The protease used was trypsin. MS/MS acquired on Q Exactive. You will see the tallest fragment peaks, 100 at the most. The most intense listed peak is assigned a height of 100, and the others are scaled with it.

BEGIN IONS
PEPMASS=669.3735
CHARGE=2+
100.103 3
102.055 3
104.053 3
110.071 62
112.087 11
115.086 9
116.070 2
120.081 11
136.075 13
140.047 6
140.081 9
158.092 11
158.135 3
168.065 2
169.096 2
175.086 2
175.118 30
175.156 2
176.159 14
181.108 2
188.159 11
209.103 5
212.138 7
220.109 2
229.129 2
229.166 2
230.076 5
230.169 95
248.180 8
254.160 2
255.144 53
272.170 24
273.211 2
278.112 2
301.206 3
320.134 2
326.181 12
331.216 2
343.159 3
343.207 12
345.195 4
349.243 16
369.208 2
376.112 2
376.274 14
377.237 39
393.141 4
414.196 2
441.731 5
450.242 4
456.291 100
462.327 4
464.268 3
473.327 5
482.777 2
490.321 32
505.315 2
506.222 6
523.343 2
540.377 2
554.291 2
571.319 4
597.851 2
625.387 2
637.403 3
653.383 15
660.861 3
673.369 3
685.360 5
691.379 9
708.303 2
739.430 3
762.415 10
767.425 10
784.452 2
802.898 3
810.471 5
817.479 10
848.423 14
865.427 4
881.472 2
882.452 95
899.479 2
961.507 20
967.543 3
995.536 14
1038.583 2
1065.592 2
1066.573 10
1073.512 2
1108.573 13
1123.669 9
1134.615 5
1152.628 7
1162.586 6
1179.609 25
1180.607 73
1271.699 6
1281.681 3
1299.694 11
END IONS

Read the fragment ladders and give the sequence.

The precursor at m/z 669.3735, charge 2+, has a neutral mass of 1336.732 Da.

y ions read from the C-terminal end; the starting point is water plus a proton (19.018):
y1 175.118: +156.100 = R
y2 272.170: +97.052 = P
y3 343.207: +71.037 = A
y4 456.291: +113.084 = L/I
y5 571.319: +115.028 = D
y6 685.360: +114.041 = N
y7 848.423: +163.063 = Y
y8 961.507: +113.084 = L/I
From the last y ion to the whole peptide (MH+): 376.23 = F with the terminal +229.16

The b ions, taken from the N-terminus, build up from a proton (1.007):
b1 377.237: +376.230 = F with the terminal +229.16
b2 490.321: +113.084 = L/I
b3 653.383: +163.062 = Y
b4 767.425: +114.042 = N
b5 882.452: +115.027 = D
b6 995.536: +113.084 = L/I
b7 1066.573: +71.037 = A
Mass difference, last b ion to MH+ minus H2O: 253.16 = tentatively P + R, order unknown

Match: [+229.1629]-FLYNDIAPR, calculated mass 1336.734 Da. The masses do not tell L from I, so that choice is not read from the ladders.

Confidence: firm
Marked peaks:
y1+	175.118
y2+	272.170
y3+	343.207
y4+	456.291
y5+	571.319
y6+	685.360
y7+	848.423
y8+	961.507
b1+	377.237
b2+	490.321
b3+	653.383
b4+	767.425
b5+	882.452
b6+	995.536
b7+	1066.573
y1-NH3+	158.092
y2-H2O+	254.160
y2-NH3+	255.144
y3-NH3+	326.181
y5-NH3+	554.291
b5-NH3+	865.427
a1+	349.243
a2+	462.327
a3+	625.387
a4+	739.430
a6+	967.543
a7+	1038.583
precursor-NH3++	660.861
int. AP	169.096
int. ND	230.076
int. YN	278.112
int. NDI	343.159
int. YND	393.141
int. NDIA	414.196
int. LYND	506.222
immonium R-NH3	112.087
immonium F	120.081
immonium Y	136.075
tag ion	230.169